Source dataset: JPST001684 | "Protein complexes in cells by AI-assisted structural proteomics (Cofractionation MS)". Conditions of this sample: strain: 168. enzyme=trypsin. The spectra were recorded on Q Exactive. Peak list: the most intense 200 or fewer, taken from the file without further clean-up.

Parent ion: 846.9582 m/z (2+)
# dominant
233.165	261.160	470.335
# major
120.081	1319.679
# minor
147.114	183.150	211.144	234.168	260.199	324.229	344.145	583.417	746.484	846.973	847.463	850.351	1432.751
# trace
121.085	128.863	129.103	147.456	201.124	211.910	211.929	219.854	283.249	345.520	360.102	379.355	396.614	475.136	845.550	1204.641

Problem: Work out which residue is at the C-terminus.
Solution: K (lysine).

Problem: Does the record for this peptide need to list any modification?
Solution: No reportable modification.

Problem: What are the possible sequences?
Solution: IFIDDEDVYLPILK 99%

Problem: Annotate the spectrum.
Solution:
- 233.17: a2
- 470.34: y4
- 261.16: b2
- 120.08: immonium F
- 1319.68: y11
- 746.48: y6
- 260.20: y2
- 1432.75: y12
- 234.17: a2 13C
- 211.14: LP internal
- 583.42: y5
- 147.11: y1
- 324.23: LPI internal
- 183.15: LP-CO internal
- 344.15: IDD internal
- 1204.64: y10
- 129.10: y1-H2O
- 475.14: DDED internal
- 360.10: DDE internal
- 121.09: immonium F 13C